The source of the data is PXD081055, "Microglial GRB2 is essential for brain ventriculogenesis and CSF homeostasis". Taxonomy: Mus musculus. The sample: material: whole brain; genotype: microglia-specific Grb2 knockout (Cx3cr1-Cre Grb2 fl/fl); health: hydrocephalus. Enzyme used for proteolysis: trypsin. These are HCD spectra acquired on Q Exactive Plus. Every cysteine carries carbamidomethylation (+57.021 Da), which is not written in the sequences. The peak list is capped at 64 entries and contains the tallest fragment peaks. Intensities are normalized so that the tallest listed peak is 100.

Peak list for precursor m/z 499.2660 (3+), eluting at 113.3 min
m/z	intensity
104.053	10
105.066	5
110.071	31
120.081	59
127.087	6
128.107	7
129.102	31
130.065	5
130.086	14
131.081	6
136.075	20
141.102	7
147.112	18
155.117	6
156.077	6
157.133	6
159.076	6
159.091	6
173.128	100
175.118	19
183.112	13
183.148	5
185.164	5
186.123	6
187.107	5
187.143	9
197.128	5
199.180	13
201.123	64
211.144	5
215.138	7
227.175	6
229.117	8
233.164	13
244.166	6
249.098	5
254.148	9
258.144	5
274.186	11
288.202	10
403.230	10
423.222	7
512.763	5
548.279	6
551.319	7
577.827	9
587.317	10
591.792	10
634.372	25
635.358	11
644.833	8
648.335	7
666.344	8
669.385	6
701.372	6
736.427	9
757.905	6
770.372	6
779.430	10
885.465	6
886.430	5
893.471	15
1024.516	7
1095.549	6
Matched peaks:
y1+ 147.112
y3+ 423.222
y4+ 551.319
y5+ 666.344
y6+ 779.430
y7+ 893.471
y8+ 1024.516
y8++ 512.763
y9+ 1095.549
y9++ 548.279
y10++ 591.792
y11++ 648.335
b2+ 201.123
y1-H2O+ 129.102
y1-NH3+ 130.086
y2-H2O+ 258.144
b2-H2O+ 183.112
a2+ 173.128
int. SA-CO 131.081
int. SA 159.076
int. IL-CO 199.180
int. IL 227.175
int. LD 229.117
imm M 104.053
imm F 120.081
Suggested sequence: SILSAMNLDKFEK (firm)
Molecular formula: C66H110N16O21S | Mass error: +0.6 ppm | Intensity explained: 56% | Bond coverage: 10 of 12 | Protein: GTPase-activating Rap/Ran-GAP domain-like protein 3 (Garnl3, Q3V0G7) | Observed mass: 1494.776 Da | Order not fixed by the main ion series: S1-I2, F11-E12